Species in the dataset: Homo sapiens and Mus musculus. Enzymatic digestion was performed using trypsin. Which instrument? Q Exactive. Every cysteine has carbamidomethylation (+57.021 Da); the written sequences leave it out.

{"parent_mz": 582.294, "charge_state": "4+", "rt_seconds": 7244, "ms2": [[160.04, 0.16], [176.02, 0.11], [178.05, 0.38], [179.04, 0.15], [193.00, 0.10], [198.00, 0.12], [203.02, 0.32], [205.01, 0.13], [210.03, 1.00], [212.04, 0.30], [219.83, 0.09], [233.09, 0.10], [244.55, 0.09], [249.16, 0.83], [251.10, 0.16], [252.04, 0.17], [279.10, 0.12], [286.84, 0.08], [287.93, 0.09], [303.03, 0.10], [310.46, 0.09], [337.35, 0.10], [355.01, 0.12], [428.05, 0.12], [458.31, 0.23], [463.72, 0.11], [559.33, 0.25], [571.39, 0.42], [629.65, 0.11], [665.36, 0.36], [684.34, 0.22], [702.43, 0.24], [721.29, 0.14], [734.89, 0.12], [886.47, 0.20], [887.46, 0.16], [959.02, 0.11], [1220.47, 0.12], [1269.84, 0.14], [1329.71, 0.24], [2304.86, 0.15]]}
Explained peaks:
458.31 → y4
571.39 → y5 +I
702.43 → y6 +M
559.33 → y10^2
1329.71 → y12 +PD
665.36 → y12^2
629.65 → y17^3
249.16 → a2
Suggested sequence: YIYDSAFHPDTGEKMILIGR [90%]
Mods: none
Monoisotopic mass: 2325.1464 Da
Share of listed intensity explained: 32%
Species: Homo sapiens
Measured neutral mass: 2325.147 Da
Residues whose order the peaks leave open: Y1-Y3, D4-H8, P9-D10, T11-K14, L17-R20